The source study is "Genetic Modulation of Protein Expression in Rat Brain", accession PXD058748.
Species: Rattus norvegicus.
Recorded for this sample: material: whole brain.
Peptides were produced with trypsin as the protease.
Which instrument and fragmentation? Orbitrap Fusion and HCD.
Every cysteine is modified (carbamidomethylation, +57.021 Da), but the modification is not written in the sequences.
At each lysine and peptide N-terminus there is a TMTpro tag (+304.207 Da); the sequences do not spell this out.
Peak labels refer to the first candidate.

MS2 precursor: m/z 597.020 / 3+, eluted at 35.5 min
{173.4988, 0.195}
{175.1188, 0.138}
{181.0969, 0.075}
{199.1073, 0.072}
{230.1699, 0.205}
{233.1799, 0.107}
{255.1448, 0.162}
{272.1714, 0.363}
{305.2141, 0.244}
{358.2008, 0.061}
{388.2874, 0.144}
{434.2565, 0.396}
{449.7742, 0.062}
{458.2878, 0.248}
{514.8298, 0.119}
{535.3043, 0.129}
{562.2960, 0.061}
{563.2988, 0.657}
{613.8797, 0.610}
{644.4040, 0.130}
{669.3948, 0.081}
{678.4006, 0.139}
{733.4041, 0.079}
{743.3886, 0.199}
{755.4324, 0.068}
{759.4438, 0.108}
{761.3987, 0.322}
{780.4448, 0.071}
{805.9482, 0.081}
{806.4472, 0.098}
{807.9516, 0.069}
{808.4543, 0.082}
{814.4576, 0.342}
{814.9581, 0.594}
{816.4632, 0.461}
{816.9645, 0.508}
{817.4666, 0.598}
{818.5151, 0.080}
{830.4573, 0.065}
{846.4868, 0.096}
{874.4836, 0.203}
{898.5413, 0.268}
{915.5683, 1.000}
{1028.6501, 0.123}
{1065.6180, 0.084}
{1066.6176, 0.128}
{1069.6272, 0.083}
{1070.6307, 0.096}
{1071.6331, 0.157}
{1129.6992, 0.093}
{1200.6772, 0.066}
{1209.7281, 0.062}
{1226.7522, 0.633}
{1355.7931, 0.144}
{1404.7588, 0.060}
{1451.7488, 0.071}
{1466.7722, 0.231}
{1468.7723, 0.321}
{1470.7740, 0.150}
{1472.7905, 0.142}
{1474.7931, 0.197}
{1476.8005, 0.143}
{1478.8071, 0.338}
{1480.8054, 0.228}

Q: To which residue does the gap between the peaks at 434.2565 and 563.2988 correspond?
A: It works out to 129.0423, which fits glutamate (E) (residue mass 129.0426).

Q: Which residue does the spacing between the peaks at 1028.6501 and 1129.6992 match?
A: A difference of 101.0491 is observed; it matches threonine (T), residue mass 101.0477.

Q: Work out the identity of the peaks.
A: [(175.1188, "y1"), (272.1714, "y2"), (818.5151, "y4"), (915.5683, "y5"), (458.2878, "y5^2+"), (1028.6501, "y6"), (514.8298, "y6^2+"), (1129.6992, "y7"), (1226.7522, "y8"), (613.8797, "y8^2+"), (1355.7931, "y9"), (678.4006, "y9^2+"), (434.2565, "b1"), (563.2988, "b2"), (761.3987, "b4"), (874.4836, "b5"), (759.4438, "b8^2+"), (255.1448, "y2-NH3"), (898.5413, "y5-NH3"), (449.7742, "y5-NH3^2+"), (1209.7281, "y8-NH3"), (669.3948, "y9-H2O^2+"), (743.3886, "b4-H2O"), (535.3043, "a2"), (733.4041, "a4"), (846.4868, "a5"), (181.0969, "PT-H2O internal"), (199.1073, "PT internal"), (644.4040, "PNK internal"), (305.2141, "tag ion")]

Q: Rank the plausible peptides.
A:
#1 EEPTLPNKPR, probability 0.99

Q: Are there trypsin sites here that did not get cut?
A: There are none.

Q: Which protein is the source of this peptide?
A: Sodium/potassium/calcium exchanger 2 (Slc24a2, O54701), residues 319 to 328.